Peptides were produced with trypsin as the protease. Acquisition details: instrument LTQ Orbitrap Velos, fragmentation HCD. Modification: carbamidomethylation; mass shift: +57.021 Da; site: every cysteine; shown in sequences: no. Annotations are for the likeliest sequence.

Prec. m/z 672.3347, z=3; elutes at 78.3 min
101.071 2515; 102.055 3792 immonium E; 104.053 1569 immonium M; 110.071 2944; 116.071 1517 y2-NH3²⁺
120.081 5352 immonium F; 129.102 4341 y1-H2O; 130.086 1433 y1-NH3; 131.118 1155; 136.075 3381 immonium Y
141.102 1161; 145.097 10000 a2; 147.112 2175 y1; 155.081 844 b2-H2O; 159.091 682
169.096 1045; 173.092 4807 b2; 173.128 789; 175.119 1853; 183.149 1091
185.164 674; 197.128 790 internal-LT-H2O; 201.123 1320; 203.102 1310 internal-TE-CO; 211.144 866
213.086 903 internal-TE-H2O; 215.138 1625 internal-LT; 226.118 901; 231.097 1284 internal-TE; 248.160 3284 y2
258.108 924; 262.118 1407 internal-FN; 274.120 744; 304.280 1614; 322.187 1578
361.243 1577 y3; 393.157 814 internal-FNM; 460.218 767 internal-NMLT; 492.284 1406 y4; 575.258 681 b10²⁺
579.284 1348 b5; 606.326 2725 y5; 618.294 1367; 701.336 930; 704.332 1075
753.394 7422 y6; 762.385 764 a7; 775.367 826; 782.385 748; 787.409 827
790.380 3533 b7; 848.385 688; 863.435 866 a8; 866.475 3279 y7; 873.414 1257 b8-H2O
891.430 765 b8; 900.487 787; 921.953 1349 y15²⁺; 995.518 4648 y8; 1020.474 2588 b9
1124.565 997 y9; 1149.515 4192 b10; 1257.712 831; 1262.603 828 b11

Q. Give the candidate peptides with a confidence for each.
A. TAYRSPNTEEIFNMLTK (99%)

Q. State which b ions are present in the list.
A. b2, b5, b7, b8, b9, b10 and b11.

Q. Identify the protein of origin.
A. Transcription elongation factor SPT6 (SUPT6H, Q7KZ85), residues 1139 to 1155.

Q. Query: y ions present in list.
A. y1, y2, y3, y4, y5, y6, y7, y8, y9 and y15.